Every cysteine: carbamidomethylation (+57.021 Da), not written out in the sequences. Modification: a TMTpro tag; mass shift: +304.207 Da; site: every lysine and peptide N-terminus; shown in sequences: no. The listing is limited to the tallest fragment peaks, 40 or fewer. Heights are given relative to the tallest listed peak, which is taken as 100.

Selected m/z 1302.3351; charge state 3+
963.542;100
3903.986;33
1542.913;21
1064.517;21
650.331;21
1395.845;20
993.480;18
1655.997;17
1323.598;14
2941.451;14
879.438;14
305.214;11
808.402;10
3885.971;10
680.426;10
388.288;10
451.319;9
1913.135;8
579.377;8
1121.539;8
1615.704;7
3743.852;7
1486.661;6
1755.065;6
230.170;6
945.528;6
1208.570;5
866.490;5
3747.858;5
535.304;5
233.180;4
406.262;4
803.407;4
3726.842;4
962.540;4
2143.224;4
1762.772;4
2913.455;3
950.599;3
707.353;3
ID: TEDGTANAGSDYEFTEGTVIFKPGETQK
ID confidence: confident
Could also be: n/a
Monoisotopic mass: 3903.9836 Da | Matched intensity: 77% | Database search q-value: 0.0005 | Protein match: Sodium/calcium exchanger 1 (Slc8a1, Q01728) | Protein positions: 443-470 | Protein's organism: Rattus norvegicus | Measured neutral mass: 3903.983 Da
Fragment matches: {"y6": 963.542, "y8": 1542.913, "b8": 1064.517, "b3": 650.331, "y7": 1395.845, "b7": 993.480, "y9": 1655.997, "b11": 1323.598, "b6": 879.438, "tag ion": 305.214, "b5": 808.402, "y3": 680.426, "y1": 451.319, "y12": 1913.135, "y2": 579.377, "b9": 1121.539, "b13": 1615.704, "b12": 1486.661, "y10": 1755.065, "y6-H2O": 945.528, "b10": 1208.570, "y5": 866.490, "b2": 535.304, "b1": 406.262, "y14": 2143.224, "b14": 1762.772, "b4": 707.353}

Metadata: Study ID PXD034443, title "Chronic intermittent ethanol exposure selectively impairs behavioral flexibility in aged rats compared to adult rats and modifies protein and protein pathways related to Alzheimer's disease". The sample was obtained from Rattus norvegicus. Sample conditions: material: hippocampus; time: aged (70 weeks old at start); tmt mix: ethanol gavage and water gavage rats; fraction: 19. The peptides result from digestion with trypsin. Instrument: Q Exactive HF.